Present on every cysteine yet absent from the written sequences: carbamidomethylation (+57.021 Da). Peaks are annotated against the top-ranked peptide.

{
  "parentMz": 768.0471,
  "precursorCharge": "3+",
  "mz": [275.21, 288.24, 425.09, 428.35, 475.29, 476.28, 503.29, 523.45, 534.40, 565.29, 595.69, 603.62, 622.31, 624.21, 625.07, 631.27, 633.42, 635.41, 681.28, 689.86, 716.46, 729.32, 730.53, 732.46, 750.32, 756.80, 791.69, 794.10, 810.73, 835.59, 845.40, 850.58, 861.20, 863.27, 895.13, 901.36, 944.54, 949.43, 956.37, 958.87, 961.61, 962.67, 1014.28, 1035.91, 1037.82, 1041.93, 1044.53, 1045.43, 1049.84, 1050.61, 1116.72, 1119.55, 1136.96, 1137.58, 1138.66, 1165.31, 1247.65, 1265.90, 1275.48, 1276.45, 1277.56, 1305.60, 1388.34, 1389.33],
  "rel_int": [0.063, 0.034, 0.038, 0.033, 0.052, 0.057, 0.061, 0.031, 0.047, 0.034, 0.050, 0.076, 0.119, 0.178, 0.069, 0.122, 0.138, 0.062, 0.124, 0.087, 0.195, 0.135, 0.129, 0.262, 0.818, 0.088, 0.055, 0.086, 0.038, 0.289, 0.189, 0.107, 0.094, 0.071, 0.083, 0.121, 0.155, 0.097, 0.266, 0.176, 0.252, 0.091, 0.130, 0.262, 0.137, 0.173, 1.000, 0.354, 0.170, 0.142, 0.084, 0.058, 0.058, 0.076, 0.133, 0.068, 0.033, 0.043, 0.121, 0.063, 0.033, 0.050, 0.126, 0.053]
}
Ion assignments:
1044.53 → y18²⁺
835.59 → y14²⁺
716.46 → y7
845.40 → y8
944.54 → y16²⁺
633.42 → b6 or y11²⁺
729.32 → b12²⁺
901.36 → y15²⁺
850.58 → b14²⁺
689.86 → y12²⁺
794.10 → b13²⁺
603.62 → y6
1137.58 → y10
275.21 → y3
503.29 → y13³⁺
1119.55 → y10-H2O
475.29 → y5
1265.90 → y11
1247.65 → y11-H2O
Putative IDs: {"AE(+14.02)AESMYQIKYEELQSLAGK": "85%", "other": "15%"}
Modified residues: methylation on E2; Molecular formula: C101H160N24O35S; Calculated monoisotopic mass: 2301.1199 Da; Precursor error: -0.2 ppm; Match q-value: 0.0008; Source protein: Keratin, type II cytoskeletal 8 (KRT8, P05787); Precursor neutral mass: 2301.119 Da

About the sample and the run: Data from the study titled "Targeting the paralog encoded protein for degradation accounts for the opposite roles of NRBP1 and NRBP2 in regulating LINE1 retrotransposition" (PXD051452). The origin of the sample is Homo sapiens. The protease here was trypsin. Fragment tolerance: 0.5 m/z.